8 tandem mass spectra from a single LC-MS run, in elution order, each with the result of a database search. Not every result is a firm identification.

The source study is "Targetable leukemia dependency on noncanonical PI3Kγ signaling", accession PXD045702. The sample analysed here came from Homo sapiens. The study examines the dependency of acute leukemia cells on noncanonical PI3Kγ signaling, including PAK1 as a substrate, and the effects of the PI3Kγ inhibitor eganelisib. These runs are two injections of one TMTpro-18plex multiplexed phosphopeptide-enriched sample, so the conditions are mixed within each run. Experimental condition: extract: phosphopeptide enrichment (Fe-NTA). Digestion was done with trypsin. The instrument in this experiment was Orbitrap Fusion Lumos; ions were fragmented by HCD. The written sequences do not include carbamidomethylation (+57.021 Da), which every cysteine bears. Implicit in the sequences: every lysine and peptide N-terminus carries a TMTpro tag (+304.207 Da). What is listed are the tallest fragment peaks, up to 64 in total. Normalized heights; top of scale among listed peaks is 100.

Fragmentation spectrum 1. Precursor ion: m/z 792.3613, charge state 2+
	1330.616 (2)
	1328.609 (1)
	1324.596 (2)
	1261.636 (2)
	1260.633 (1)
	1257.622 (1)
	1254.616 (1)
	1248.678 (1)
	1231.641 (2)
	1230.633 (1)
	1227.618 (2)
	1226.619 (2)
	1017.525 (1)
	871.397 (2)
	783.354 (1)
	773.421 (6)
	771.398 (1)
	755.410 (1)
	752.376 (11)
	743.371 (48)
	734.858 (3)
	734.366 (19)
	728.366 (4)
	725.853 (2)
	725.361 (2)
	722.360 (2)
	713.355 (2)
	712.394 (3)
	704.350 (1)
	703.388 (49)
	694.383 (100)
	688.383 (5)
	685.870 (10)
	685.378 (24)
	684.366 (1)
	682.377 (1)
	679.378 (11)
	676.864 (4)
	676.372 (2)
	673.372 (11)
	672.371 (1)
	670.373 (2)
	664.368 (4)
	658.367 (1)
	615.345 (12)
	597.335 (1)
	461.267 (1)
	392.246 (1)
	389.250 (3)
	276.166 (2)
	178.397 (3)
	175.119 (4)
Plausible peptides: {"SS[Phospho]RSS[Phospho]PELTR": "highly likely", "S[Phospho]SRSS[Phospho]PELTR": "less likely"}
Calculated mass: 1582.7078 Da
Mass error: +0.2 ppm
Protein match: Serine/arginine repetitive matrix protein 2 (SRRM2, Q9UQ35)
Order taken from the database: S2-S5, P6-E7
Assignments (top candidate):
| m/z | ion |
|---|---|
| 175.119 | y1 |
| 276.166 | y2 |
| 389.250 | y3 |
| 392.246 | b1 |
| 461.267 | b2-H3PO4 |
| 597.335 | y5-H2O |
| 615.345 | y5 |
| 684.366 | y6-H3PO4 |
| 743.371 | p-H3PO4++ |
| 771.398 | y7-H3PO4 |
| 783.354 | p-H2O++ |
| 871.397 | b5-H3PO4 |

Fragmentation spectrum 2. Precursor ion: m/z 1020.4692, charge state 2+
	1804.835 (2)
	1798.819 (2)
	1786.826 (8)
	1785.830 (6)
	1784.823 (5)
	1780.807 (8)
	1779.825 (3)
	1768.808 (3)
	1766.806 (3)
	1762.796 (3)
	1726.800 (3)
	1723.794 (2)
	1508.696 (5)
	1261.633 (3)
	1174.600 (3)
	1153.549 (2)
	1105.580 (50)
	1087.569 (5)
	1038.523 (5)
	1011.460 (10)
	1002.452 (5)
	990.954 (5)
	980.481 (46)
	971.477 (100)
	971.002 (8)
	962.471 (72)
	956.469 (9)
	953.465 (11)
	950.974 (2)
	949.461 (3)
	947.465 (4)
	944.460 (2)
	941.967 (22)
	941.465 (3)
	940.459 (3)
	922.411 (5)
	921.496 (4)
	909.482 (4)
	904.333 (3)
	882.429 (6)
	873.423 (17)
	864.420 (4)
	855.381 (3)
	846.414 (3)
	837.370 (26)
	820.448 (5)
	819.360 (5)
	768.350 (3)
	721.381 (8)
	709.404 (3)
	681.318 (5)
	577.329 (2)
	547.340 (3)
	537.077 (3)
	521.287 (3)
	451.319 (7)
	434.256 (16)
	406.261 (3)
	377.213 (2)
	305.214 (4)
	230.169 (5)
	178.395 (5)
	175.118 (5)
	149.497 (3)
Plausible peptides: {"ESCSS[Phospho]PSTVGSSLTTR": "highly likely", "ESCSSPS[Phospho]TVGSSLTTR": "less likely"}
Calculated mass: 2038.9203 Da
Mass error: +1.7 ppm
Protein match: BRCA2-interacting transcriptional repressor EMSY (EMSY, Q7Z589)
Order taken from the database: P6-S7, G10-S11, S12-L13
Assignments (top candidate):
| m/z | ion |
|---|---|
| 175.118 | y1 |
| 305.214 | cleaved tag |
| 377.213 | y3 |
| 406.261 | a1 |
| 434.256 | b1 |
| 521.287 | b2 |
| 577.329 | y5 |
| 681.318 | b3 |
| 721.381 | y7 |
| 768.350 | b4 |
| 820.448 | y8 |
| 837.370 | b5-H3PO4 |
| 921.496 | y9 |
| 971.477 | p-H3PO4++ |
| 1011.460 | p-H2O++ |
| 1087.569 | y11-H2O |
| 1105.580 | y11 |
| 1174.600 | y12-H3PO4 |
| 1261.633 | y13-H3PO4 |
| 1508.696 | y15-H3PO4 |

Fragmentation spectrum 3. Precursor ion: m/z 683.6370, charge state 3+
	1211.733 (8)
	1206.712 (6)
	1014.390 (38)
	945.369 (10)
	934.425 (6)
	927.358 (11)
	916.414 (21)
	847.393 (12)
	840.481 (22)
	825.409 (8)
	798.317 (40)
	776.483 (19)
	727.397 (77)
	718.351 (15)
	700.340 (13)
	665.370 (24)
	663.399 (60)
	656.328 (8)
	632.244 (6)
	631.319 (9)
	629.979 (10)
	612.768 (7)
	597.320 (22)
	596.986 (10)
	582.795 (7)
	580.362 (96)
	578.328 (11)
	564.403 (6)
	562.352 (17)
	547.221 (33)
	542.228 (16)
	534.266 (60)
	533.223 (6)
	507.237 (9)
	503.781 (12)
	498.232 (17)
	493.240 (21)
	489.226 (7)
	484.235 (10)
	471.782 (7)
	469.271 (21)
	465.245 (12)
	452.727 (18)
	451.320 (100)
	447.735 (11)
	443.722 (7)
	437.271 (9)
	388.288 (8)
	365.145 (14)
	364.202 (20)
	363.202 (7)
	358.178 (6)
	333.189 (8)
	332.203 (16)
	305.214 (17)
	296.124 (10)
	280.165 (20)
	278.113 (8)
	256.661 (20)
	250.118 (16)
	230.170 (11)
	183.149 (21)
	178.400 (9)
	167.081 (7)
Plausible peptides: {"CS[Phospho]PSES[Phospho]PLM[Oxidation]EK": "almost certain"}
Calculated mass: 2047.8894 Da
Mass error: -0.1 ppm
Protein match: Sodium-dependent phosphate transporter 1 (SLC20A1, Q8WUM9)
Order taken from the database: P3-E5
Assignments:
| m/z | ion |
|---|---|
| 305.214 | cleaved tag |
| 332.203 | y3-CH4SO++ |
| 358.178 | internal-PLM[Oxidation] |
| 364.202 | y3++ |
| 437.271 | y5-CH4SO++ |
| 451.320 | y1 |
| 465.245 | b1 |
| 469.271 | y5++ |
| 503.781 | y6-H3PO4++ |
| 534.266 | b2-H3PO4 |
| 562.352 | y2-H2O |
| 580.362 | y2 |
| 631.319 | b3-H3PO4 |
| 632.244 | b2 |
| 663.399 | y3-CH4SO |
| 718.351 | b4-H3PO4 |
| 727.397 | y3 |
| 776.483 | y4-CH4SO |
| 798.317 | b4-H2O |
| 840.481 | y4 |
| 847.393 | b5-H3PO4 |
| 927.358 | b5-H2O |
| 945.369 | b5 |
| 1014.390 | b6-H3PO4 |

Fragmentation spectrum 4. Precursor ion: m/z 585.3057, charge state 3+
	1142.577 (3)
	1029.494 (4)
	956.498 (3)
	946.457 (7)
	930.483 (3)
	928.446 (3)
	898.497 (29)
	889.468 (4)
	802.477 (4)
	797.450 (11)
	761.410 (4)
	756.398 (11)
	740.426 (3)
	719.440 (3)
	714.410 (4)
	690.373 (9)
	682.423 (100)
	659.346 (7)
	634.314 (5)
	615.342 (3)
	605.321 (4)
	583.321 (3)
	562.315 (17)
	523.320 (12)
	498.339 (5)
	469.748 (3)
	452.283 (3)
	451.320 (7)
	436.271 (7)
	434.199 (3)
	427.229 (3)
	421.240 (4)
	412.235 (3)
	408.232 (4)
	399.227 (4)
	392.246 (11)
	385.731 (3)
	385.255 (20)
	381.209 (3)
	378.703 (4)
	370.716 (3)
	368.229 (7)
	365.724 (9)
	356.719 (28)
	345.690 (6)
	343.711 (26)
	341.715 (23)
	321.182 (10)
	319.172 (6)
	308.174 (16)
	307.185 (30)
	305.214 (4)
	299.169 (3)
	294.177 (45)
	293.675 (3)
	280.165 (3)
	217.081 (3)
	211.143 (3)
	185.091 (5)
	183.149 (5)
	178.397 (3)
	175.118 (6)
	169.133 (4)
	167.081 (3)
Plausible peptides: {"STS[Phospho]PVTDPSIPIR": "highly likely", "ST[Phospho]SPVTDPSIPIR": "less likely"}
Calculated mass: 1752.8984 Da
Mass error: -1.8 ppm
Protein match: ETS-related transcription factor Elf-4 (ELF4, Q99607)
Order taken from the database: T2-V5, P8-S9, P11-I12
Assignments (top candidate):
| m/z | ion |
|---|---|
| 175.118 | y1 |
| 305.214 | cleaved tag |
| 341.715 | y6++ |
| 368.229 | y3-NH3 |
| 385.255 | y3 |
| 392.246 | b1 |
| 399.227 | y7++ |
| 498.339 | y4 |
| 562.315 | b3-H3PO4 |
| 682.423 | y6 |
| 797.450 | y7 |
| 898.497 | y8 |

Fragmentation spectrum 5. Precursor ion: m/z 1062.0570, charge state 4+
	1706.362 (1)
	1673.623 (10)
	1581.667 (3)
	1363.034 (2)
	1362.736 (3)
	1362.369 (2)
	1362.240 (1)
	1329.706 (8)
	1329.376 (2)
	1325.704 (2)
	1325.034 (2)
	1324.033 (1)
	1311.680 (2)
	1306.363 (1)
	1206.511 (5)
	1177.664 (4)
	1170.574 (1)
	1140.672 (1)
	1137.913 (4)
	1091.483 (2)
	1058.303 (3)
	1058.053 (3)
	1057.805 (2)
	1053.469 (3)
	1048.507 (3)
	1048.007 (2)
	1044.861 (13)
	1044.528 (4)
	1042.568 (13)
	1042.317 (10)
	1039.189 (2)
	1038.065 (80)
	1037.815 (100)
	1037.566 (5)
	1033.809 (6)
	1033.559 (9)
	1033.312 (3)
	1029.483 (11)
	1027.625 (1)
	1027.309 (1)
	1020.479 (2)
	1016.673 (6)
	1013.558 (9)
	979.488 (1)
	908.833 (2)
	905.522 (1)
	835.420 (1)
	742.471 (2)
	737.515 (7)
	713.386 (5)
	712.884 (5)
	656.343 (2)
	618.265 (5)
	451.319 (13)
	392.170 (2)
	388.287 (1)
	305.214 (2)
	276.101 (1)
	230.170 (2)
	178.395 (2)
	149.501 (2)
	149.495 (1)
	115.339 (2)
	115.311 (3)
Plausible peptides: {"KPLS[Phospho]PVRDNIQLTPEAEEDIFNKPECGR": "highly likely"}
Calculated mass: 4244.2122 Da
Mass error: -3.1 ppm
Protein match: Exonuclease 1 (EXO1, Q9UQ84)
Order taken from the database: P2-S4, P5-T13, P14-D19, F21-K23, P24-E25, C26-R28
Assignments:
| m/z | ion |
|---|---|
| 305.214 | cleaved tag |
| 392.170 | y3 |
| 618.265 | y5 |
| 656.343 | y8++ |
| 712.884 | y9++ |
| 713.386 | y9++ iso1 |
| 737.515 | b1 |
| 742.471 | b8-H3PO4++ |
| 1016.673 | b4-H3PO4 |
| 1037.566 | p-H3PO4++++ |
| 1044.528 | y24+++ |
| 1044.861 | y24+++ iso1 |
| 1048.007 | y15++ |
| 1048.507 | y15++ iso1 |
| 1057.805 | p-NH3++++ |
| 1058.053 | p-NH3++++ iso1 |
| 1058.303 | p-NH3++++ iso2 |
| 1311.680 | y8 |
| 1362.240 | b19-H3PO4++ |
| 1362.736 | b19-H3PO4++ iso1 |

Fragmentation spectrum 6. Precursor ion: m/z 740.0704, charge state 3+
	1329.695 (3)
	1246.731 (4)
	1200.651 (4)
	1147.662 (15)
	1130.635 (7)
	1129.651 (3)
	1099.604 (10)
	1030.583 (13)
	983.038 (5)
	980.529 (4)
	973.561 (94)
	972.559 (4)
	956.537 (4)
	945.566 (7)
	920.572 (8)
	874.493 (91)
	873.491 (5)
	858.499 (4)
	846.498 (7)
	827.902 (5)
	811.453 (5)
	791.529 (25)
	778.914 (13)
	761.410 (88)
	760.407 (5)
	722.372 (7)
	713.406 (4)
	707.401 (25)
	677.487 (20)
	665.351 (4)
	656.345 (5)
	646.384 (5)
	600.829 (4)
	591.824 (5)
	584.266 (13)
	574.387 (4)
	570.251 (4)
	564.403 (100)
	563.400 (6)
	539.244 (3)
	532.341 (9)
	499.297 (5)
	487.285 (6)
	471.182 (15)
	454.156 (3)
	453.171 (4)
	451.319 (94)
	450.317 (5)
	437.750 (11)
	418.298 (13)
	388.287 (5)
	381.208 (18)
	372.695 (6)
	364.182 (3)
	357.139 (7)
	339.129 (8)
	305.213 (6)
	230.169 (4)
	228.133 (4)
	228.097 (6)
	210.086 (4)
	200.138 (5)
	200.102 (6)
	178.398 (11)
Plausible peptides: {"LNNDLVGS[Phospho]TENLLK": "more likely than not", "LNNDLVGST[Phospho]ENLLK": "less likely"}
Protein match: Macoilin (MACO1, Q8N5G2)
Assignments (top candidate):
| m/z | ion |
|---|---|
| 200.138 | internal-NL-CO |
| 228.133 | internal-NL |
| 305.213 | cleaved tag |
| 418.298 | b1 |
| 451.319 | y1 |
| 532.341 | b2 |
| 564.403 | y2 |
| 646.384 | b3 |
| 677.487 | y3 |
| 761.410 | b4 |
| 791.529 | y4 |
| 846.498 | a5 |
| 874.493 | b5 |
| 920.572 | y5 |
| 945.566 | a6 |
| 956.537 | b6-NH3 |
| 973.561 | b6 |
| 1030.583 | b7 |
| 1099.604 | b8-H3PO4 |
| 1147.662 | y8-H3PO4 |
| 1200.651 | b9-H3PO4 |
| 1246.731 | y9-H3PO4 |
| 1329.695 | b10-H3PO4 |

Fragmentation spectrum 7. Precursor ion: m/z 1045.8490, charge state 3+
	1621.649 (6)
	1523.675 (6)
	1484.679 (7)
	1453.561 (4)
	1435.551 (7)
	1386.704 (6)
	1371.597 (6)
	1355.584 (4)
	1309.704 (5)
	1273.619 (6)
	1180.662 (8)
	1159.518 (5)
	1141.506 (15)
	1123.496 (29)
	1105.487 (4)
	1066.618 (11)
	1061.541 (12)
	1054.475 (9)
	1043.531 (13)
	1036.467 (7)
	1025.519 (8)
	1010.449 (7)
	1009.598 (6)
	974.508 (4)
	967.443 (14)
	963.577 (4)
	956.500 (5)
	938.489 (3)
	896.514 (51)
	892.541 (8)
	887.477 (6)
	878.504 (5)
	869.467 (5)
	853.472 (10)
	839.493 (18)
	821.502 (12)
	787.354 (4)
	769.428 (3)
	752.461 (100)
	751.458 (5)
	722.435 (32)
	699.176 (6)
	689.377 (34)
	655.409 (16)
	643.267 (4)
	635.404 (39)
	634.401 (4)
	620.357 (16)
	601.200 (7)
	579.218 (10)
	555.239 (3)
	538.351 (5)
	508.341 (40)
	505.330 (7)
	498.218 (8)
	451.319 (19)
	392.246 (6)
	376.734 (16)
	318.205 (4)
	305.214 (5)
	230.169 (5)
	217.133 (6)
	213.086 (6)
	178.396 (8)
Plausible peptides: {"SLDS[Phospho]PTSSPDLGDGLENGLGSPFGK": "almost certain"}
Calculated mass: 3134.5306 Da
Mass error: -1.7 ppm
Protein match: Isoform 2 of GEM-interacting protein (GMIP, Q9P107-2)
Order taken from the database: P5-S8, P9-D10, G12-L15
Assignments:
| m/z | ion |
|---|---|
| 213.086 | internal-PD |
| 305.214 | cleaved tag |
| 376.734 | y4++ |
| 392.246 | b1 |
| 451.319 | y1 |
| 498.218 | internal-PDLGD |
| 505.330 | b2 |
| 508.341 | y2 |
| 555.239 | internal-PDLGDG |
| 620.357 | b3 |
| 655.409 | y3 |
| 689.377 | b4-H3PO4 |
| 752.461 | y4 |
| 787.354 | b4 |
| 839.493 | y5 |
| 878.504 | y6-H2O |
| 887.477 | b6-H3PO4 |
| 896.514 | y6 |
| 967.443 | b6-H2O |
| 974.508 | b7-H3PO4 |
| 1009.598 | y7 |
| 1054.475 | b7-H2O |
| 1061.541 | b8-H3PO4 |
| 1066.618 | y8 |
| 1141.506 | b8-H2O |
| 1159.518 | b8 |
| 1180.662 | y9 |
| 1273.619 | b10-H3PO4 |
| 1309.704 | y10 |
| 1371.597 | b10 |
| 1386.704 | b11-H3PO4 |
| 1484.679 | b11 |

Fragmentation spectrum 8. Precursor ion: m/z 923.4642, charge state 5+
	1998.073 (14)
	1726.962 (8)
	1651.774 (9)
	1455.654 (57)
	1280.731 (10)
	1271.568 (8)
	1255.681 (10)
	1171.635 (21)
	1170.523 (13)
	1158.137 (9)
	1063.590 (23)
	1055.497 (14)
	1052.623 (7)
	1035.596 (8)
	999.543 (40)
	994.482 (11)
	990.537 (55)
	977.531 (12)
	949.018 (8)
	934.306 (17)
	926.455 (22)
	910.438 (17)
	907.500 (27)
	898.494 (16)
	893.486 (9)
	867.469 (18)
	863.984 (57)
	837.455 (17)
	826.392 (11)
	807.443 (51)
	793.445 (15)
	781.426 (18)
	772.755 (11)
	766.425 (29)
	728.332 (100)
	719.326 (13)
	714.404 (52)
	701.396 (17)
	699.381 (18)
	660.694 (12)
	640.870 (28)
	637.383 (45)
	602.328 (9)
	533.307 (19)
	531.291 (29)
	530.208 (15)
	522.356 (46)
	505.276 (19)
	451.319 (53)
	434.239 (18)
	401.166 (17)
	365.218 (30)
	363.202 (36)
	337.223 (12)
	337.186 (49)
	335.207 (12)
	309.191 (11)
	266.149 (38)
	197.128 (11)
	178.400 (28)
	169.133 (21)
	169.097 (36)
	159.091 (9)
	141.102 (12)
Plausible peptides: {"KAEDLDFWLS[Phospho]TTPPPAPAPAPAPVPSTDECEDAK": "about even", "KAEDLDFWLST[Phospho]TPPPAPAPAPAPVPSTDECEDAK": "less likely", "KAEDLDFWLSTT[Phospho]PPPAPAPAPAPVPSTDECEDAK": "less likely"}
Protein match: Isoform 2 of AP-3 complex subunit delta-1 (AP3D1, O14617-2)
Assignments (top candidate):
| m/z | ion |
|---|---|
| 141.102 | internal-PA-CO |
| 159.091 | Imm-W |
| 169.097 | internal-PA |
| 169.133 | internal-PV-CO |
| 197.128 | internal-PV |
| 266.149 | internal-PPA |
| 337.186 | internal-PAPA |
| 363.202 | internal-PPPA |
| 365.218 | internal-PAPV |
| 401.166 | internal-PSTD |
| 434.239 | internal-PPAPA |
| 451.319 | y1 |
| 505.276 | internal-PAPAPA |
| 522.356 | y2 |
| 530.208 | internal-PSTDE |
| 531.291 | internal-PPPAPA |
| 533.307 | internal-PAPAPV |
| 637.383 | y3 |
| 640.870 | b6++ |
| 714.404 | b7++ |
| 719.326 | y10-H2O++ |
| 728.332 | y10++ |
| 766.425 | y4 |
| 807.443 | b8++ |
| 826.392 | y12++ |
| 863.984 | b9++ |
| 898.494 | b10-H3PO4++ |
| 910.438 | y14++ |
| 926.455 | y5 |
| 949.018 | b11-H3PO4++ |
| 994.482 | y16++ |
| 999.543 | b12-H3PO4++ |
| 1035.596 | b4-NH3 |
| 1052.623 | b4 |
| 1055.497 | y6 |
| 1170.523 | y7 |
| 1271.568 | y8 |
| 1280.731 | b6 |
| 1455.654 | y10 |
| 1651.774 | y12 |
| 1726.962 | b9 |
| 1998.073 | b12-H3PO4 |